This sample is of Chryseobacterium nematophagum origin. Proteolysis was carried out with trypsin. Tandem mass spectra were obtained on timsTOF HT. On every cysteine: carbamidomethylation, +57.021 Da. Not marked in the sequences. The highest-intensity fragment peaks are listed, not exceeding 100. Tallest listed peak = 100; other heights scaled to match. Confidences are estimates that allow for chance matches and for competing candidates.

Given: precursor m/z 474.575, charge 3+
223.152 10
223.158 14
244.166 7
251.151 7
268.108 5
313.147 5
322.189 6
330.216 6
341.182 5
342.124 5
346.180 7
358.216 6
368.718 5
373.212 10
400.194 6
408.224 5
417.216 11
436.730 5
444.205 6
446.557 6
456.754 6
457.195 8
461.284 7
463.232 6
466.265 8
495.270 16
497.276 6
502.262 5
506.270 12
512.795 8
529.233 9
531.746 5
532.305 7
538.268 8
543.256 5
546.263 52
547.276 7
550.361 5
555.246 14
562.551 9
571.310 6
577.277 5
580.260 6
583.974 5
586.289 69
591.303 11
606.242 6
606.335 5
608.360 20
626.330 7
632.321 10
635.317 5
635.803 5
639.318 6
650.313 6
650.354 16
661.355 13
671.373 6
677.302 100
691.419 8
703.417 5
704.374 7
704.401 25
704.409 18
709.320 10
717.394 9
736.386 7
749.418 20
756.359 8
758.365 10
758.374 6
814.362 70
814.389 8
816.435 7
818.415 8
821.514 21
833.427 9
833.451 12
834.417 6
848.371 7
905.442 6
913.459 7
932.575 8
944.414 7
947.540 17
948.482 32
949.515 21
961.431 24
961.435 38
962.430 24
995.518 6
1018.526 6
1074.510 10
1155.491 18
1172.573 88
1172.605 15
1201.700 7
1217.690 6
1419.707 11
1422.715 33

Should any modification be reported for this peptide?
No modification to report.

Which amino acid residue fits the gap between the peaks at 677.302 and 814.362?
The interval measures 137.060 and matches histidine (H), residue mass 137.059.

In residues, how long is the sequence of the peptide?
12 residues long.

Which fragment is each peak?
y3+ +GNR (346.18) | y4+ +A (417.22) | y5+ +E (546.26) | y6+ +M (677.30) | y7+ +H (814.36) | y8+ +F (961.43) | y9+ +I (1074.51) | y10++ +P (586.29) | b2+ +HI (251.15) | b4+ +PI (461.28) | b5+ +F (608.36) | b6++ +H (373.21) | y4-NH3+ (400.19) | y5-NH3+ (529.23) | y8-NH3+ (944.41) | y10-H2O++ (577.28) | a2+ (223.16) | PIFH internal (495.27) | y8+ isotope (962.43)

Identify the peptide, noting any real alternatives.
1) HIPIFHMEAGNR - 99%

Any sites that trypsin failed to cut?
There are none.